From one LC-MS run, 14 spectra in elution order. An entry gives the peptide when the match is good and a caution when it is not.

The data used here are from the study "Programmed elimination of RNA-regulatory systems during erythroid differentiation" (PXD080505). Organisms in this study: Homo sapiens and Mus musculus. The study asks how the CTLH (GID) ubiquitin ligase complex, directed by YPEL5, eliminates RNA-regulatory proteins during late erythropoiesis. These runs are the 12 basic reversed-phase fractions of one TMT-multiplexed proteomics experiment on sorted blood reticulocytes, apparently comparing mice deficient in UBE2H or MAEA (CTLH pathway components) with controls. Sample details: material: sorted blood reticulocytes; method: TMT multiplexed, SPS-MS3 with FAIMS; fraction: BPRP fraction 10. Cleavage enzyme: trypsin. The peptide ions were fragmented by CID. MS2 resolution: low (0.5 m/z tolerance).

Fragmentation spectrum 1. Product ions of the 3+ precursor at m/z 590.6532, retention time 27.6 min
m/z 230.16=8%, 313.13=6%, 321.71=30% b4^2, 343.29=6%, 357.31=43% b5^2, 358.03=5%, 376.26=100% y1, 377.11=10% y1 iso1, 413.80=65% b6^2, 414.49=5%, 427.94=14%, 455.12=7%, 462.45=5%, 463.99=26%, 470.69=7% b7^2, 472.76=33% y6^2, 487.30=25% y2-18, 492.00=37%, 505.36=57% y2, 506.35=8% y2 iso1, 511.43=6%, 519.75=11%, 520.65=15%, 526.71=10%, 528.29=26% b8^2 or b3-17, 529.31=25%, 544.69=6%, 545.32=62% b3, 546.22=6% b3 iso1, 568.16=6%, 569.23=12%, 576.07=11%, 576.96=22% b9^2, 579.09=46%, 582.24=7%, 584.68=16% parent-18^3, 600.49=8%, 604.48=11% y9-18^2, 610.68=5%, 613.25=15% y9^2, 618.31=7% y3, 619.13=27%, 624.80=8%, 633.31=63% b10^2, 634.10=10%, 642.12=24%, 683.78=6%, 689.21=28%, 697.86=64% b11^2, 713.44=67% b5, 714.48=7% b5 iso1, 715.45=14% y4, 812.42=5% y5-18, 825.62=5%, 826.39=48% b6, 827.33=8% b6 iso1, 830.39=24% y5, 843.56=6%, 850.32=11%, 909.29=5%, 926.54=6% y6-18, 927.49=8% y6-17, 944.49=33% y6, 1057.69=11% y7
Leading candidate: (+229.16)-NSNPALNDN(-17.03)LEK(+229.16) (favoured); (+229.16)-NSNPALN(-17.03)DNLEK(+229.16) (outside chance)
Neutral mass: 1768.938 Da

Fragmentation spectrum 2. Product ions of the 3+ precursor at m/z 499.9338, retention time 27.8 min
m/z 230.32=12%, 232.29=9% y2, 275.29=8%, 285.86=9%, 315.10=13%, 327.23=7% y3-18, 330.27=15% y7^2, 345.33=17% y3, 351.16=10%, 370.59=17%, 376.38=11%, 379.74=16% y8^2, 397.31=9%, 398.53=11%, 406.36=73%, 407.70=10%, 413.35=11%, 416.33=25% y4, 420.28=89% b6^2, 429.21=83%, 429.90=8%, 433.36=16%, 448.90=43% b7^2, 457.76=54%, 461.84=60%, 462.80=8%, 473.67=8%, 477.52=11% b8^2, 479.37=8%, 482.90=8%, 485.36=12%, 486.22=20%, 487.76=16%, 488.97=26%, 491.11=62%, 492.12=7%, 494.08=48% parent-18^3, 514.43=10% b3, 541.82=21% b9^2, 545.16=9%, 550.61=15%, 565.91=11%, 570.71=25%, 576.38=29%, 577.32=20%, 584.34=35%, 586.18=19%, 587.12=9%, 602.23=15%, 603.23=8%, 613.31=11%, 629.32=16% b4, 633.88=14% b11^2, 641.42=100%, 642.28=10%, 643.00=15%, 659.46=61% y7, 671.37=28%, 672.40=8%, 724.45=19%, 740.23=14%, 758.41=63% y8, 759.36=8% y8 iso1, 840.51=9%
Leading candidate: (+229.16)-VNADE(-18.01)VGGEALGR (uncertain); (+229.16)-VNADEVGGE(-18.01)ALGR (outside chance)
Neutral mass: 1496.780 Da

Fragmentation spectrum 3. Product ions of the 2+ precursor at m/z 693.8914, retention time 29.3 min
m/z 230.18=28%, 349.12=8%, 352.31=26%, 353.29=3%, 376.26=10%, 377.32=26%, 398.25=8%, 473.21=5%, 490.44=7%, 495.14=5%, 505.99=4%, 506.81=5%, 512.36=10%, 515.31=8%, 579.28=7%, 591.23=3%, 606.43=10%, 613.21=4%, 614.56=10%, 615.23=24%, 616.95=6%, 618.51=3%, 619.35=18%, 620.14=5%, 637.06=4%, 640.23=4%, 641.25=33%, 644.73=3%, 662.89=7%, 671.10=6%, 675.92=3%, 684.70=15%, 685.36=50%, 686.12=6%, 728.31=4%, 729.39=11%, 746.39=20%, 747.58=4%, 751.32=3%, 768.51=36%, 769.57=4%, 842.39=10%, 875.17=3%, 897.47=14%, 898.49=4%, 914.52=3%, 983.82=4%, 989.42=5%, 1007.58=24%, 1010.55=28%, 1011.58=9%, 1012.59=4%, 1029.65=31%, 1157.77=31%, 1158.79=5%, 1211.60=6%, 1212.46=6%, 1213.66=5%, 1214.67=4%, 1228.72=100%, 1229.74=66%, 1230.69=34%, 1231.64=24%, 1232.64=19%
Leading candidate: not identified
Neutral mass: 1385.768 Da

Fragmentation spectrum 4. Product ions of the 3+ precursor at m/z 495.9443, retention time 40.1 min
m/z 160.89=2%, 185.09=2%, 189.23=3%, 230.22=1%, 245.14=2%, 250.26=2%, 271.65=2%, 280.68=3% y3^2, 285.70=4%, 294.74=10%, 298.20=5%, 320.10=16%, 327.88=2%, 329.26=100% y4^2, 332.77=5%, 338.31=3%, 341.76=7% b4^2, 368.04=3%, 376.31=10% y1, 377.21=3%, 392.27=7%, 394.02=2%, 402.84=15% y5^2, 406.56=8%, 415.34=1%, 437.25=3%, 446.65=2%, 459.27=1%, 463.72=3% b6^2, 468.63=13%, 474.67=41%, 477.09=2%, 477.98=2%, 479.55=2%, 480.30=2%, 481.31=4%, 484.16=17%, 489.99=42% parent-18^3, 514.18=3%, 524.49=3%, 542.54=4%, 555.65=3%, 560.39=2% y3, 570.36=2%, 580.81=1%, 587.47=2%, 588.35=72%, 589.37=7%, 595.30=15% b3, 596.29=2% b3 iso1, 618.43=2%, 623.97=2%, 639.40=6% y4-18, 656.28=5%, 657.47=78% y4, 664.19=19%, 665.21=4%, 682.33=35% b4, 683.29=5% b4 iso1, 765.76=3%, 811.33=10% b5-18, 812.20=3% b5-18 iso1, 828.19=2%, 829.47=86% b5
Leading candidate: (+229.16)-M(+15.99)FASFPTT(-18.01)K(+229.16) (favoured); (+229.16)-M(+15.99)FASFPT(-18.01)TK(+229.16) (outside chance)
Neutral mass: 1484.811 Da

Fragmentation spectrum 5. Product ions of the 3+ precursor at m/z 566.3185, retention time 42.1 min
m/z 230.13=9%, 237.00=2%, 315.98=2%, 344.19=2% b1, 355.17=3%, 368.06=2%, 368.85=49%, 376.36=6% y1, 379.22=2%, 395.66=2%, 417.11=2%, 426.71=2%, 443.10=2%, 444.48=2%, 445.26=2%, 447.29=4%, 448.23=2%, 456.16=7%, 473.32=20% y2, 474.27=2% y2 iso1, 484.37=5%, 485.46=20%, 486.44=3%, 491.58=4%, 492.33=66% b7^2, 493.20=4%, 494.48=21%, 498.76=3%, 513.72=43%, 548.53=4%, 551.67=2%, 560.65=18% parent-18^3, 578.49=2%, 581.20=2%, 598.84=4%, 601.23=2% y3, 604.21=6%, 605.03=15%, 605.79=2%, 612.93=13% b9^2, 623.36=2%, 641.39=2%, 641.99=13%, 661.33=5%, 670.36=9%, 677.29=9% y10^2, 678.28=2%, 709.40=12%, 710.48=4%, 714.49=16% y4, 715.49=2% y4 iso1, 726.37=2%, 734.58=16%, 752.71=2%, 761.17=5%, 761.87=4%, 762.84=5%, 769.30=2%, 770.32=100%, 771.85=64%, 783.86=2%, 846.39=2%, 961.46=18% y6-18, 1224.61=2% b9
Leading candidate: (+229.16)-NFGIGQDIQPK(+229.16) + a sodium ion in place of a proton (+21.982 Da) (site open) (uncertain)
Neutral mass: 1695.934 Da

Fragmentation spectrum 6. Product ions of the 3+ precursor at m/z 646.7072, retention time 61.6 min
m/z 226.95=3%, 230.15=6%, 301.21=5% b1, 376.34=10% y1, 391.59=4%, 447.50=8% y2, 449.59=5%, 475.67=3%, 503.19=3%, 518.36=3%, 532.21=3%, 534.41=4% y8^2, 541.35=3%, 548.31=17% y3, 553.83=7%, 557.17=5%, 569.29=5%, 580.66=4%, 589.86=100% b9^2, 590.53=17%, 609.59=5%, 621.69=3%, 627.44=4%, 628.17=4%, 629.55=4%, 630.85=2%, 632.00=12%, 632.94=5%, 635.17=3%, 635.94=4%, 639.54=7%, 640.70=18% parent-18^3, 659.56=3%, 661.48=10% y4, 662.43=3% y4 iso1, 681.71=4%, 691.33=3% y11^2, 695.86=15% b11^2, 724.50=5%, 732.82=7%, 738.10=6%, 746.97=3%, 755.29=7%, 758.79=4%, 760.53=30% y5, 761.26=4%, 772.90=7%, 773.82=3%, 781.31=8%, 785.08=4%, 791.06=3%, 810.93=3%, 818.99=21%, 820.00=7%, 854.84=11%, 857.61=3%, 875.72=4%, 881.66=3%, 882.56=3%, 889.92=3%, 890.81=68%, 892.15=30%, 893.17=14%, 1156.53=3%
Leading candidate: (+229.16)-AQQVSQGLDVLTAK(+229.16) with a sodium ion in place of a proton (+21.982 Da); the site is not settled (probable)
Neutral mass: 1937.100 Da

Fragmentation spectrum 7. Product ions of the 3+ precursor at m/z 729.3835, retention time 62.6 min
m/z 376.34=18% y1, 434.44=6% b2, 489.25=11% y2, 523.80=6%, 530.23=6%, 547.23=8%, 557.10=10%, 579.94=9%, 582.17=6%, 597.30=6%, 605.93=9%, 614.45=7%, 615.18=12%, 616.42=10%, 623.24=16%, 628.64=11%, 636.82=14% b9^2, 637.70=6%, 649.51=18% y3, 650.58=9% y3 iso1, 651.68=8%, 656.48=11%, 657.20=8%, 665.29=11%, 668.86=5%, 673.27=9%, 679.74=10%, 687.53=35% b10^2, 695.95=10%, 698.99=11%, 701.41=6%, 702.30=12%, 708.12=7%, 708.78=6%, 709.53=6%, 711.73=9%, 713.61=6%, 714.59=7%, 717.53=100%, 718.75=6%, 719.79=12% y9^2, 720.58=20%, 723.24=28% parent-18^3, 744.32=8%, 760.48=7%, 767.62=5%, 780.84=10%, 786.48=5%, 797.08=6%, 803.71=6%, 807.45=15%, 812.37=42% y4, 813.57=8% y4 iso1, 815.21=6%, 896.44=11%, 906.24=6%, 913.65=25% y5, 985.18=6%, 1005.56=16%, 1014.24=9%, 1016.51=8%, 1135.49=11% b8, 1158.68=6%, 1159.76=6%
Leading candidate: (+229.16)-FGILSNC(+57.02)NHTYC(+57.02)LK(+229.16) as its M+1 isotope (secure)
Explained intensity: 31% | Neutral mass: 2185.129 Da (M+1 peak)

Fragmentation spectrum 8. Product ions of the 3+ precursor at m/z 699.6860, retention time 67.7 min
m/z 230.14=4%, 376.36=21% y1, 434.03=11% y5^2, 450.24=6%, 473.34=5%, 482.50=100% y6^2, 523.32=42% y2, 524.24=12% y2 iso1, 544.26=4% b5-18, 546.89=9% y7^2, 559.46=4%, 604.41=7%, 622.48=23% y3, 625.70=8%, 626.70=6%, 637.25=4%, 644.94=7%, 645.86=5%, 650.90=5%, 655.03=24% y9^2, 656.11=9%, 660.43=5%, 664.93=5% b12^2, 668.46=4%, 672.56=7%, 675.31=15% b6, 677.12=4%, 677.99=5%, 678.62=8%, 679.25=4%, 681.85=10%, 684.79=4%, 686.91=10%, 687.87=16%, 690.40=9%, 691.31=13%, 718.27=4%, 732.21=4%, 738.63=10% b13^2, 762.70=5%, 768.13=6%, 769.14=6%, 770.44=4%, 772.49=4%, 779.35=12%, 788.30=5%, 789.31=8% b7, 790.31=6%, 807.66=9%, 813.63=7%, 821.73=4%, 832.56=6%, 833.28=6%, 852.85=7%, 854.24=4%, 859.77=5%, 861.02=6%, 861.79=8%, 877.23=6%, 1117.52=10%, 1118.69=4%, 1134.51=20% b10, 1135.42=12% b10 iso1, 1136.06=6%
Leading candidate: FEGVELNTDEPPM(+15.99)VFK(+229.16) (secure)
Precursor mass error: +1.1 ppm | Explained intensity: 50% | Neutral mass: 2096.036 Da

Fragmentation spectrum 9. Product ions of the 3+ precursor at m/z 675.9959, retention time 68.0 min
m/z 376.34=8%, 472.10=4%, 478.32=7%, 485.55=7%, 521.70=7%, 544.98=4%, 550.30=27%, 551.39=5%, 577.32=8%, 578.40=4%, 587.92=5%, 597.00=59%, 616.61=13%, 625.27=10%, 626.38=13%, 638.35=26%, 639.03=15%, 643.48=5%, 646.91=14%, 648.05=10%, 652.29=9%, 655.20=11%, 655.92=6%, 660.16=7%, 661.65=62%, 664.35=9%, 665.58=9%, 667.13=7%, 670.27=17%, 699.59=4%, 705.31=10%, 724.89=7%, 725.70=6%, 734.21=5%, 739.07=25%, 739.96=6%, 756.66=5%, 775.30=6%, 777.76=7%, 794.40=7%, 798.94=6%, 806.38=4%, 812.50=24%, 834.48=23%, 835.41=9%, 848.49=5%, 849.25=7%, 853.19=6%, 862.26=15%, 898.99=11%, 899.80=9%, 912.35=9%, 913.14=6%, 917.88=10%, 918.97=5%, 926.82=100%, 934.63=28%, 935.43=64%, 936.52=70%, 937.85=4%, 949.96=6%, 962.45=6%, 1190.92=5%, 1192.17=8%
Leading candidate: no confident match
Neutral mass: 2024.966 Da

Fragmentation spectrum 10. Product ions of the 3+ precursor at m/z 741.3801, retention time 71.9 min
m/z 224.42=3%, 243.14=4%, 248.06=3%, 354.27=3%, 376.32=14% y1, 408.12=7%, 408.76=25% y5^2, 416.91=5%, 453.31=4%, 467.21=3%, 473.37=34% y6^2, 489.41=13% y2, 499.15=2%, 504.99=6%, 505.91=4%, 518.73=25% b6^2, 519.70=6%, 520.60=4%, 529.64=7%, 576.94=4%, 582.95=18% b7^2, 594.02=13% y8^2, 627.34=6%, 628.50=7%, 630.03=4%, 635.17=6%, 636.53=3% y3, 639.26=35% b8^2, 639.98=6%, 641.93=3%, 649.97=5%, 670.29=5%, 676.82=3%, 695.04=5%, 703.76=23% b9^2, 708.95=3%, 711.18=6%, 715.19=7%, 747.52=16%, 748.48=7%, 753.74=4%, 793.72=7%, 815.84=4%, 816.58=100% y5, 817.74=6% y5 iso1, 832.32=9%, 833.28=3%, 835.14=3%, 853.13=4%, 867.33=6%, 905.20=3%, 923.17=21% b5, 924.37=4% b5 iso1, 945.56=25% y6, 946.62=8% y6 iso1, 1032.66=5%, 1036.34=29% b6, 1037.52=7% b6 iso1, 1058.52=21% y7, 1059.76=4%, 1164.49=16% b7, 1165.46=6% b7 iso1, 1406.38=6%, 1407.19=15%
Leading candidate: (+229.16)-DC(+57.02)EEC(+57.02)IQLEPT(-18.01)FIK(+229.16) (probable)
Precursor mass error: +0.9 ppm | Explained intensity: 66% | Neutral mass: 2221.118 Da

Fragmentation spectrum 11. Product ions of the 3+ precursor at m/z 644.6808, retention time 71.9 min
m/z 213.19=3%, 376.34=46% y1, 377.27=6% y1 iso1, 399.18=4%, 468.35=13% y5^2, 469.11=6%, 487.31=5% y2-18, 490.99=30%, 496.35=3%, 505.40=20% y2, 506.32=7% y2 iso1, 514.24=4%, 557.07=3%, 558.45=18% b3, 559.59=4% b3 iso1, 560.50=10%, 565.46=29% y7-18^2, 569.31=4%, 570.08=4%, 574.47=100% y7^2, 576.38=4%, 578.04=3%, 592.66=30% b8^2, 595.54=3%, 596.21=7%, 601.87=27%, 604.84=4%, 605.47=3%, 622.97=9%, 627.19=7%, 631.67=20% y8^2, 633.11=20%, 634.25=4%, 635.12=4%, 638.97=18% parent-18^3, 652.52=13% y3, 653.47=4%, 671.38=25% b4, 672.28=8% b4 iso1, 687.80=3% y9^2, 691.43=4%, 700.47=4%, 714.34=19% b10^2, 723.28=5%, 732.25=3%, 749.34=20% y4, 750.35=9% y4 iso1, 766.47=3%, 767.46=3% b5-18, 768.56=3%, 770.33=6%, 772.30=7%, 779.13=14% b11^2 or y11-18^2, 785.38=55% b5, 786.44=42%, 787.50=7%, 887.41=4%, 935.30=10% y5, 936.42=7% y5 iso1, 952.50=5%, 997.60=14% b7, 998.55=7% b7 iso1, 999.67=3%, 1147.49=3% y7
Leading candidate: (+229.16)-QSIINPDWN(-17.03)FEK(+229.16) (favoured)
Neutral mass: 1931.021 Da

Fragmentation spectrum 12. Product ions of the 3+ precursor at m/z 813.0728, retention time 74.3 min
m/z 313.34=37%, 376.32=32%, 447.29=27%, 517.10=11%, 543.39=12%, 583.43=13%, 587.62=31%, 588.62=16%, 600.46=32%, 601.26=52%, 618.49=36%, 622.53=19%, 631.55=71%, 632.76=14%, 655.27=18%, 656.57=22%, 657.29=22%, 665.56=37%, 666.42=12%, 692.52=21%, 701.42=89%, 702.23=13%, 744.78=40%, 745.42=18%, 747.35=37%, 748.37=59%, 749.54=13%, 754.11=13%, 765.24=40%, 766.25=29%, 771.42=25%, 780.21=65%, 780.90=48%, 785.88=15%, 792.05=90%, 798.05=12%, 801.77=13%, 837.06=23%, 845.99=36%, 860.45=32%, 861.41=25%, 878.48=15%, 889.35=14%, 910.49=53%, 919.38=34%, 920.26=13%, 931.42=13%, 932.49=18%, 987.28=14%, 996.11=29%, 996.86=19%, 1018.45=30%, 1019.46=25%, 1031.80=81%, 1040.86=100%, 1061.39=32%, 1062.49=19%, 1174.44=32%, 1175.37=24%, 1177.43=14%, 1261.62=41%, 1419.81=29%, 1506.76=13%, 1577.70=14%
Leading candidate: unidentified
Neutral mass: 2436.197 Da

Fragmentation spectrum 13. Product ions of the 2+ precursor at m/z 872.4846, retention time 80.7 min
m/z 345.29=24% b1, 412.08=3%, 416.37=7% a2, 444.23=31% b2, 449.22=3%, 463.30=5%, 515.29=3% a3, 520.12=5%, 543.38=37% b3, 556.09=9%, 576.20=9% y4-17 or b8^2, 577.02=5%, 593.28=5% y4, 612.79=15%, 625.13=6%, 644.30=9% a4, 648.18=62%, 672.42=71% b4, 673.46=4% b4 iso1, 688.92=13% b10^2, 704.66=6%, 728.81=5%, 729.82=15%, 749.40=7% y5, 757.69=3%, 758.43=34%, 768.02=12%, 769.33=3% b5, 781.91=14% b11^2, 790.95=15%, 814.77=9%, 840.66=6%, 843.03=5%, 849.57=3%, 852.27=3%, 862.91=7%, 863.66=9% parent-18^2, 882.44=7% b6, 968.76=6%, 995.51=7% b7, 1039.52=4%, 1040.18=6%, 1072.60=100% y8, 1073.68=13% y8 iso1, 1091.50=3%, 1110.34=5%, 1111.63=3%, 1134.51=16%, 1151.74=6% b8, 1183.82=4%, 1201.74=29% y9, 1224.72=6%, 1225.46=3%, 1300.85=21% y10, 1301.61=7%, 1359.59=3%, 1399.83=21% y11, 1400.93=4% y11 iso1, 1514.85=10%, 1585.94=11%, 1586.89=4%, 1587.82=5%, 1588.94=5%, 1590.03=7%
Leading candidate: (+229.16)-DVVEPLLRPQWY (secure)
Precursor mass error: -0.7 ppm | Explained intensity: 57% | Neutral mass: 1742.955 Da

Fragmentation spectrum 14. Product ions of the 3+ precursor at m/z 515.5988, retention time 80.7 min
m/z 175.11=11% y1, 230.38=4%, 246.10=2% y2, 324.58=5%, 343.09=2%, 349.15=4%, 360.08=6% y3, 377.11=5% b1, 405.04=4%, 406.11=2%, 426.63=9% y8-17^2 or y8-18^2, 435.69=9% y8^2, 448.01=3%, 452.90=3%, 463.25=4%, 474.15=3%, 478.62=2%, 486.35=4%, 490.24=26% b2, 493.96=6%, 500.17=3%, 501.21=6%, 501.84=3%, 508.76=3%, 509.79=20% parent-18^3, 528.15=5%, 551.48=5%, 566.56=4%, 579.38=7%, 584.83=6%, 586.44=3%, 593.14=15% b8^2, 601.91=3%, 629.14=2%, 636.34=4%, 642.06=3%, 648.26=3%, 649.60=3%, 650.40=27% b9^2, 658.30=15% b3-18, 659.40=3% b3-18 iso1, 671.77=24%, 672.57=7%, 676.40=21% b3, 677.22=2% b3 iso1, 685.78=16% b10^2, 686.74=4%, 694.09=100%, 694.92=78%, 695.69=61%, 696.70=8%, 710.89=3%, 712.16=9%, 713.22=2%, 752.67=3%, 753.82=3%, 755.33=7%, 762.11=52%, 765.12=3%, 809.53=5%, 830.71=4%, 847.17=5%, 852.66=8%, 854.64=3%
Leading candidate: (+229.16)-FLWPGFGENAR + a sodium ion in place of a proton (+21.982 Da) (site open) (probable)
Neutral mass: 1543.775 Da